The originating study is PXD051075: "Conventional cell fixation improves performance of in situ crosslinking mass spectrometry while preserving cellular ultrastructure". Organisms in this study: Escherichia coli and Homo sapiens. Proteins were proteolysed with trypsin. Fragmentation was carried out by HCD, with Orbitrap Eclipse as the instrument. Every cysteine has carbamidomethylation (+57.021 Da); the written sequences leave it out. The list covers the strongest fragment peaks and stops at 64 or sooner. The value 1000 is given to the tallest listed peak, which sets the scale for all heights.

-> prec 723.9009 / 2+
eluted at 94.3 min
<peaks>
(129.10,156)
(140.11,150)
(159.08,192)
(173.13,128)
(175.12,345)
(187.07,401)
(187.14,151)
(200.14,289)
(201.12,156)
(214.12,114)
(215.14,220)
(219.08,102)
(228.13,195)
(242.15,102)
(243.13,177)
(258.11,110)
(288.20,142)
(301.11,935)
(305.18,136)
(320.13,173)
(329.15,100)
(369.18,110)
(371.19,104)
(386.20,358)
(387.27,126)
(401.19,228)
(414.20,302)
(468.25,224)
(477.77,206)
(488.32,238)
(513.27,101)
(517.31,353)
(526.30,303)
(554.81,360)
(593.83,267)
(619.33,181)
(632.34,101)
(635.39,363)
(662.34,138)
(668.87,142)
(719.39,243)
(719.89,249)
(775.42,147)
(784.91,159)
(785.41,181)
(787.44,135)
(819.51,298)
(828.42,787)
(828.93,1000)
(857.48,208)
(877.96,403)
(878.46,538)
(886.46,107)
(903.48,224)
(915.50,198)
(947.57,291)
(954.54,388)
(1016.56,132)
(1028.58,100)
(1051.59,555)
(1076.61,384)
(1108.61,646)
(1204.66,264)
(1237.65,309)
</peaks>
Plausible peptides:
* IEQEQK(prop)FTVIR, good, 90%
Elemental formula: C65H107N17O20; Calculated monoisotopic mass: 1445.7878 Da; Bond coverage: 9 of 10; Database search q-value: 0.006; Precursor neutral mass: 1445.787 Da; Order taken from the database: I1-E2
Peak assignments: 175.12 y1; 215.14 a2; 243.13 b2; 288.20 y2; 371.19 b3; 387.27 y3; 488.32 y4; 593.83 y9-18^2+; 635.39 y5; 819.51 y6; 947.57 y7; 1076.61 y8; 1204.66 y9